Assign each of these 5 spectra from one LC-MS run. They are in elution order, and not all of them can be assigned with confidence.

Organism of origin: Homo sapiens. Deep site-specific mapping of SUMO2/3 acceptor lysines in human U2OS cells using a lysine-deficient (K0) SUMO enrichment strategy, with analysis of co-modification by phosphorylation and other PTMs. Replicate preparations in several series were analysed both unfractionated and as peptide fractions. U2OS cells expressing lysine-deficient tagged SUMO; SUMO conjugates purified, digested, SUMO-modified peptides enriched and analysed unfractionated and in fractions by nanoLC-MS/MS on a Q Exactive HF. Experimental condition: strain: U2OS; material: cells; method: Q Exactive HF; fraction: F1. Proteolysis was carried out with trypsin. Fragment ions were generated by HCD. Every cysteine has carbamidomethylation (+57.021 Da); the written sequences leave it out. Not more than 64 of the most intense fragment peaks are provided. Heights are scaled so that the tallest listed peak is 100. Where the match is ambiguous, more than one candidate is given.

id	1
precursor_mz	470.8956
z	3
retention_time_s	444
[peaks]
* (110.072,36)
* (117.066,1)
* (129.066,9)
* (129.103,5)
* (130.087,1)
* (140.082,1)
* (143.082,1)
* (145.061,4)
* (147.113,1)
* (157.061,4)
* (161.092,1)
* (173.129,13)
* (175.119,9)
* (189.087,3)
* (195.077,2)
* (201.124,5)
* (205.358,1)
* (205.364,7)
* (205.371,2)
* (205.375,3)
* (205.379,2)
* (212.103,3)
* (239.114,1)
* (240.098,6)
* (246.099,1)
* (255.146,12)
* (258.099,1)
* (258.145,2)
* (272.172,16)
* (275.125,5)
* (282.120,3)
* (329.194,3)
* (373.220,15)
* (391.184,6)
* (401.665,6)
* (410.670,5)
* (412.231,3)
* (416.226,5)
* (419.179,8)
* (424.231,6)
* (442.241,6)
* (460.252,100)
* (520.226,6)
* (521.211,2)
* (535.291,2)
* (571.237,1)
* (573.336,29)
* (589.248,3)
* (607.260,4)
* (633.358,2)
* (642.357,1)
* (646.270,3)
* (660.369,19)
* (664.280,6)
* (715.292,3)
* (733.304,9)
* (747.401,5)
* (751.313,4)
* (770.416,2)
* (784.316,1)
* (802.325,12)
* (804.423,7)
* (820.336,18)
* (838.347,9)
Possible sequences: {"GSHHTSGSSLSTPR": 0.99}
Marked peaks:
110.072 → imm. H
117.066 → a2
145.061 → b2
161.092 → int. TS-CO
173.129 → int. SL-CO
175.119 → y1
189.087 → int. TS
201.124 → int. SL
239.114 → int. HT
255.146 → y2-NH3
272.172 → y2
275.125 → int. HH
282.120 → b3
373.220 → y3
391.184 → a4
410.670 → b9-H2O 2+
419.179 → b4
442.241 → y4-H2O
460.252 → y4
520.226 → b5
573.336 → y5
589.248 → b6-H2O
607.260 → b6
642.357 → y6-H2O
646.270 → b7-H2O
660.369 → y6
664.280 → b7
733.304 → b8-H2O
747.401 → y7
751.313 → b8
804.423 → y8
820.336 → b9-H2O
838.347 → b9

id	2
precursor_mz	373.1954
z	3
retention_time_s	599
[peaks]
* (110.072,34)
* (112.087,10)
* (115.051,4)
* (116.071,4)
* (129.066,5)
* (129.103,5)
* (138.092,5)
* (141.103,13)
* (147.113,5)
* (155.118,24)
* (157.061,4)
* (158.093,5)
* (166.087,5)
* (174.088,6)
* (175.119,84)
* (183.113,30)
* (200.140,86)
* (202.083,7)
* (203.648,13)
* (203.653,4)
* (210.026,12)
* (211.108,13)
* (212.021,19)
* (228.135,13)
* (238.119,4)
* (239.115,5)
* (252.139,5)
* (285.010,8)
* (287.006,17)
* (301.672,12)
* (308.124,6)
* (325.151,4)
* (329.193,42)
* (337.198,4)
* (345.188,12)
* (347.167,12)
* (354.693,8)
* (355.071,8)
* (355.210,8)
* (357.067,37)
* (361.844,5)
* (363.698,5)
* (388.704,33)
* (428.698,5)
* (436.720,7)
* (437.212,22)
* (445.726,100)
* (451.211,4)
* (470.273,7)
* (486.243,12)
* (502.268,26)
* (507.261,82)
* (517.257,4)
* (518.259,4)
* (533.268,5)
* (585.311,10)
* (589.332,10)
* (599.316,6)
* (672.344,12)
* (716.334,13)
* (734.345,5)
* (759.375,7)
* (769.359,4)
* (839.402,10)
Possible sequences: {"NLNSSVRGDR": 0.99}
Marked peaks:
112.087 → imm. R-NH3
158.093 → y1-NH3
174.088 → y3 2+
175.119 → y1
200.140 → a2
202.083 → int. NS
211.108 → b2-NH3
228.135 → b2
252.139 → y4 2+
301.672 → y5 2+
325.151 → b3-NH3
345.188 → y6 2+
347.167 → y3
388.704 → y7 2+
436.720 → y8-H2O 2+
437.212 → y8-NH3 2+
445.726 → y8 2+
486.243 → y4-NH3
502.268 → y9 2+
585.311 → y5-NH3
672.344 → y6-NH3
759.375 → y7-NH3

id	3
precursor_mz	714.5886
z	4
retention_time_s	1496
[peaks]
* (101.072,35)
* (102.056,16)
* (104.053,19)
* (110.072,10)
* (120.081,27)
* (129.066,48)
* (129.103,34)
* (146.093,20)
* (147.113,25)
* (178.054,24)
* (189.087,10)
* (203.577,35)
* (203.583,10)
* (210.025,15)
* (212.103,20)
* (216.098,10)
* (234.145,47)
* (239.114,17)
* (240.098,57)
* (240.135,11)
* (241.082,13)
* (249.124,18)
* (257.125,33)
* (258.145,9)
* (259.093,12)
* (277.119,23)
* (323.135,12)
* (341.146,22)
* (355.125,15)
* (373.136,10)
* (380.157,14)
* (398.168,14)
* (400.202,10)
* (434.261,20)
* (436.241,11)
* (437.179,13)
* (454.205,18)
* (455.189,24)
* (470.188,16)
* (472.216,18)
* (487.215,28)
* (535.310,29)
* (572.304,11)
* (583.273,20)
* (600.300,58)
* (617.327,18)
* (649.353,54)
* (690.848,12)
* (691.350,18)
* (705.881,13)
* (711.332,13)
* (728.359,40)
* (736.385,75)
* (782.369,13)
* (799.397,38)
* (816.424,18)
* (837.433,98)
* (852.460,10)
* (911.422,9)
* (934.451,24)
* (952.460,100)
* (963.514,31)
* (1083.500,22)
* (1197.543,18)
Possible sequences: {"GRMKKEDN(+0.98)IQAKEENMDTSNTSISK": 0.45, "GRMKKEDNIQ(+0.98)AKEENMDTSNTSISK": 0.25, "GRMKKEDNIQAKEENMDTSNTSISK as its M+1 isotope": 0.10, "GRMKKEDNIQAKEEN(+0.98)MDTSNTSISK": 0.05}
Marked peaks (best match):
101.072 → imm. Q
102.056 → imm. E
104.053 → imm. M
129.103 → y1-H2O
147.113 → y1
234.145 → y2
355.125 → int. EEN-H2O
373.136 → int. EEN
434.261 → y4
472.216 → b8-NH3 2+
535.310 → y5
649.353 → y6
736.385 → y7
837.433 → y8
934.451 → y9-H2O
952.460 → y9
1083.500 → y10
1197.543 → y11

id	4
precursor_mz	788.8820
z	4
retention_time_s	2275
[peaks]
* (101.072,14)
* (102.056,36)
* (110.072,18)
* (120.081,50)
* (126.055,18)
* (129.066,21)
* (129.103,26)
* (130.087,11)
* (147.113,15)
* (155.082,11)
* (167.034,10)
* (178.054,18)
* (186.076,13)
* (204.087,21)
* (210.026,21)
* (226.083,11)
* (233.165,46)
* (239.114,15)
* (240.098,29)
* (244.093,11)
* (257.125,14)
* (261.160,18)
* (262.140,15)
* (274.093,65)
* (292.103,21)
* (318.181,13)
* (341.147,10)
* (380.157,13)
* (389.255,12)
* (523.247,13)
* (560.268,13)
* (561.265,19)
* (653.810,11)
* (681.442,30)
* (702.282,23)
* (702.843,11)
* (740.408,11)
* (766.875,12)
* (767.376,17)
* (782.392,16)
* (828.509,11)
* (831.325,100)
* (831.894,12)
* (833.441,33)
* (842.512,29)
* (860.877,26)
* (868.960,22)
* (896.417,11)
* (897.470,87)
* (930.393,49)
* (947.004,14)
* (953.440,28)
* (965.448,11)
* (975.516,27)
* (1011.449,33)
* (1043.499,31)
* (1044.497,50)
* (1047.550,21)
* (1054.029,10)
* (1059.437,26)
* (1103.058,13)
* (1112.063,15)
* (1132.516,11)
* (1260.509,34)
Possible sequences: {"RSGGDGGDEVEGSGVGAGEGETVQHFPLARPK": 0.90}
Marked peaks:
101.072 → imm. Q
102.056 → imm. E
110.072 → imm. H
120.081 → imm. F
129.066 → int. GA
129.103 → y1-H2O
130.087 → y1-NH3
147.113 → y1
226.083 → int. GEG-H2O
244.093 → int. GEG
681.442 → y6
702.282 → b8
740.408 → y13 2+
828.509 → y7
831.325 → b9
833.441 → y15 2+
868.960 → y16 2+
897.470 → y17 2+
930.393 → b10
947.004 → y18 2+
975.516 → y19 2+
1047.550 → y21 2+
1059.437 → b11
1103.058 → y22-H2O 2+
1112.063 → y22 2+
1260.509 → b14

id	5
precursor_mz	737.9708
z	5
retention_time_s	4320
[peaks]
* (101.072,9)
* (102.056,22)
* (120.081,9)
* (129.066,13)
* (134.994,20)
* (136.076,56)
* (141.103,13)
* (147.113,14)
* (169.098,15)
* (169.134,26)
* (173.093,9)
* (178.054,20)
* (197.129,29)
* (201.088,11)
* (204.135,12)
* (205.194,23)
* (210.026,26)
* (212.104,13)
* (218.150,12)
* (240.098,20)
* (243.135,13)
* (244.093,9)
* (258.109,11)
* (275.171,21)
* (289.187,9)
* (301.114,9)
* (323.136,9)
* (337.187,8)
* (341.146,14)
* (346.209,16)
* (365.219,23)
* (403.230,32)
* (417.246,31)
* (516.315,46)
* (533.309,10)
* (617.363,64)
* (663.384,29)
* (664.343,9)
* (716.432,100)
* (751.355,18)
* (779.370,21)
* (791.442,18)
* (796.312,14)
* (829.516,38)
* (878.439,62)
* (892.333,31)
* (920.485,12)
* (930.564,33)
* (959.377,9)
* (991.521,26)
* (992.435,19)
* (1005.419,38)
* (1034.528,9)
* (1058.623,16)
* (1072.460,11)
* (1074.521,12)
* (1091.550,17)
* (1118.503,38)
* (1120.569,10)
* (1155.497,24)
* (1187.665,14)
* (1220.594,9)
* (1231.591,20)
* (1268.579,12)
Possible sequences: {"AEDGFEDQILIPVPAPAGGDDDYIEQTLVTVAAAGK": 0.90}
Marked peaks:
101.072 → imm. Q
102.056 → imm. E
120.081 → imm. F
129.066 → int. AG
136.076 → imm. Y
141.103 → int. PA-CO
147.113 → y1
169.098 → int. PA
169.134 → int. PV-CO
173.093 → a2
197.129 → int. PV
201.088 → b2
204.135 → y2
240.098 → int. EQ-H2O
243.135 → int. IE
244.093 → int. DQ
258.109 → int. EQ
275.171 → y3
301.114 → int. AGGD
337.187 → int. PAPA
346.209 → y4
365.219 → int. PVPA
417.246 → y5
516.315 → y6
533.309 → int. PVPAPA
617.363 → y7
716.432 → y8
829.516 → y9
892.333 → b8
930.564 → y10
1005.419 → b9
1058.623 → y11
1118.503 → b10
1187.665 → y12
1231.591 → b11